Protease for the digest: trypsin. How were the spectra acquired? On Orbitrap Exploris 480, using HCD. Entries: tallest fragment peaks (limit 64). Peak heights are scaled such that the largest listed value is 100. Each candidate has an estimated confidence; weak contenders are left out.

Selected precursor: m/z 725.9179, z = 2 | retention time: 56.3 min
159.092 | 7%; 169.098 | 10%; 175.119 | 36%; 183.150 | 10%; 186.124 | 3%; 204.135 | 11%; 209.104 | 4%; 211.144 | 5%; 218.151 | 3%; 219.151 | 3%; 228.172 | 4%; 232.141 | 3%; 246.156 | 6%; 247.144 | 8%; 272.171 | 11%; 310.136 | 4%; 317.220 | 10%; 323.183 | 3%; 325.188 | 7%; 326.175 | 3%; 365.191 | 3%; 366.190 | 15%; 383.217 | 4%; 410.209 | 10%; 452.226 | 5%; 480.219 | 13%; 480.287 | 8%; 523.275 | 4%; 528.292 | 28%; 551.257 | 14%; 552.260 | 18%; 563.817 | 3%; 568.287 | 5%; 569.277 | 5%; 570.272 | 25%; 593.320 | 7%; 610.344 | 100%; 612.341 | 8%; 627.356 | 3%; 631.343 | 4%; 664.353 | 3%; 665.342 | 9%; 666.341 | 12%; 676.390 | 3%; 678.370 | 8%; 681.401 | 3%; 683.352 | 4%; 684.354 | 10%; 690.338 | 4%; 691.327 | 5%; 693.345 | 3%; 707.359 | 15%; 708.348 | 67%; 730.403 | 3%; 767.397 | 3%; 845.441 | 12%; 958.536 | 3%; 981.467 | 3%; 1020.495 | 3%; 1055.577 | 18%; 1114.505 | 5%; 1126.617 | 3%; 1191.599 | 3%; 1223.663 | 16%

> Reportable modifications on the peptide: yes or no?
No, nothing to report.

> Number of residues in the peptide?
Residue count: 15.

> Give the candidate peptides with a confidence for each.
VKPAPIDVEAAAAAK (confidence 0.99)

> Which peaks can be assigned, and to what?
[(211.144, "b2-NH3"), (218.151, "y2"), (228.172, "b2"), (528.292, "y11²⁺"), (563.817, "y12²⁺"), (612.341, "y13²⁺"), (631.343, "y7"), (676.390, "y14²⁺"), (730.403, "y8"), (845.441, "y9"), (958.536, "y10"), (1055.577, "y11"), (1126.617, "y12"), (1223.663, "y13")]

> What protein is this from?
serine--tRNA ligase (101743384, A0A8R1WGZ4), residues 472 to 486 (other genes whose proteins hold it: 1).

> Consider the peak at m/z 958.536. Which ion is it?
The ion at m/z 958.536 is y10, corresponding to the last 10 residues (IDVEAAAAAK), charge 1+.

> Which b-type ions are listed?
b2.

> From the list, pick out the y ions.
y2, y7, y8, y9, y10, y11, y12, y13 and y14.